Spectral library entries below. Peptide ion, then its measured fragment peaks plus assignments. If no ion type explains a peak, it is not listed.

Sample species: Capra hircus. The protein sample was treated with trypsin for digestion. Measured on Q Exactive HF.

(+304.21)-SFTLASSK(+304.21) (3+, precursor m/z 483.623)
305.21 25 intact tag
364.25 23 a1
392.24 59 b1
451.31 59 y1
511.31 21 a2
521.30 19 b2-H2O
538.35 31 y2
539.31 52 b2
612.37 15 a3
622.35 100 b3-H2O
625.38 36 y3
640.36 75 b3
696.42 13 y4
753.44 21 b4
Certainty: 0.99

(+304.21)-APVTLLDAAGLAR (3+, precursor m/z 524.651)
158.09 4 y1-NH3
175.12 25 y1
187.07 5 internal-DA
200.10 3 internal-AAG
229.13 9 y2-NH3
242.15 6 internal-AGL
280.17 15 internal-PVT-H2O
298.18 3 internal-PVT
315.13 9 internal-DAAG
342.20 4 internal-LLD
348.25 5 a1
376.25 100 b1
416.26 18 y4
487.30 16 y5
544.37 4 a3
558.33 38 y6
572.36 20 b3
655.40 28 b4-H2O
673.36 42 y7
768.49 4 b5-H2O
786.45 20 y8
899.54 5 y9
Certainty: 0.99